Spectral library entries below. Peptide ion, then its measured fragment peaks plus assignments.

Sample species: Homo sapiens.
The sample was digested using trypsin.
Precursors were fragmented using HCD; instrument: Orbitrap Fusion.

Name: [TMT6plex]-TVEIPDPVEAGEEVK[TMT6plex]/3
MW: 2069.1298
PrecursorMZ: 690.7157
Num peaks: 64
120.0806 27
133.0429 5
136.0754 14
159.0767 5 int. GE-CO
159.0922 5
169.1331 35 int. PV-CO
173.1485 4
174.0548 6
175.1180 12
176.1596 5
183.0761 8
183.1127 6
185.0918 6 int. PD-CO
187.0705 13 int. GE
197.1281 22 int. PV
213.0861 32 int. PD
216.0993 5
226.2702 16
229.1181 6 int. VE
230.1695 73 cleaved tag
240.0982 8 int. EAG-H2O
241.0826 5
248.1800 28
258.1083 5 int. EAG
310.1402 7 int. PDP
315.2600 8
316.1135 7 int. GEE
326.1712 19 int. IPD
331.2187 7 b1
343.2534 9
376.2746 97 y1
409.2084 5 int. PDPV
430.2856 7 b2
463.3103 6
472.2990 10
473.3234 9
474.3372 4
475.3433 38 y2
476.3539 4
491.2766 14
531.3342 5 a3
543.3317 17
559.3264 71 b3
563.3315 6
586.3735 7 y3-H2O
604.3867 28 y3
644.4193 10 a4
655.3611 4
662.4053 7
672.4105 86 b4
674.4024 5
687.4029 4
707.9120 5
731.3527 9
733.4310 11 y4
790.4517 35 y5
861.4849 21 y6
866.4785 6 b6-H2O
884.4915 100 b6
887.5176 4
920.4982 6
972.5229 8 y7-H2O
990.5267 19 y7
991.5441 7
Conf.: confident, 99%

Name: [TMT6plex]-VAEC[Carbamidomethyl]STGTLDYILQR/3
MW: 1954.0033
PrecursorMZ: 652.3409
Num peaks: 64
120.0808 6
133.0425 38 imm C(cam)
136.0753 35 imm Y
141.0656 5 int. TG-H2O
153.0657 7
158.0922 6 y1-NH3
159.0761 10 int. TG
171.0748 10
175.1184 50 y1
187.1429 11
226.1547 10
226.2784 17
230.1696 35 cleaved tag
242.1141 6
242.1497 7 int. LQ
248.1795 16
251.1013 8 int. DY-CO
254.1501 5
265.1624 8
268.1393 5
277.1545 6 int. YI
279.0971 10 int. DY
286.1501 16 y2-NH3
299.6738 7
301.2432 14 a1
303.1771 18 y2
329.2370 30 b1
330.1657 6 int. TLD
334.1834 16
369.1764 7
376.2719 12
392.1830 15 int. LDY
399.2329 11 y3-NH3
400.2745 58 b2
416.2612 32 y3
430.2077 8
435.7176 5
501.3223 14 a3
505.2596 6
528.3318 8
529.3201 100 b3
542.3483 8
546.3446 12
598.3380 26
661.3496 18 a4
689.3464 46 b4
692.4077 70 y5
748.3831 11 a5
758.3694 21 b5-H2O
776.3774 26 b5
807.4329 77 y6
849.4285 8 a6
859.4127 6 b6-H2O
877.4260 14 b6
920.5193 20 y7
934.4438 13 b7
1007.4968 5 a8
1017.4778 15 b8-H2O
1021.5682 9 y8
1035.4979 8 b8
1060.5695 9 y9-H2O
1078.5845 22 y9
1179.6263 5 y10
1263.6033 6 b10
Conf.: confident, 99%

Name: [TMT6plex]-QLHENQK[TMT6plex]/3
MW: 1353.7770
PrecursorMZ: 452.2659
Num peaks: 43
136.0757 21
158.0922 20
158.1286 7
173.1497 9
175.1194 10
175.1567 9
188.1589 10
196.3652 7
222.0936 8
226.2535 28
226.2854 37
230.1698 100 cleaved tag
231.6384 6
244.1600 9 y2-NH3(2+)
248.1809 33
267.1151 35
289.1328 13
290.6898 43
304.6888 16 b3(2+)
313.2449 10
321.1553 19
358.2279 50 b1
369.2142 8 b4(2+)
376.2749 66 y1
430.2522 9
430.5872 14
443.3154 12 a2
447.3117 15
471.3130 70 b2
491.2670 10
504.3331 14 y2
534.3425 19
580.3755 8 a3
592.3144 21
608.3800 12
618.3738 25 y3
663.3458 10
729.4037 9 y4-H2O
745.4987 9
747.3841 7
750.3846 9
758.6647 7
1059.9094 8
Conf.: confident, 99%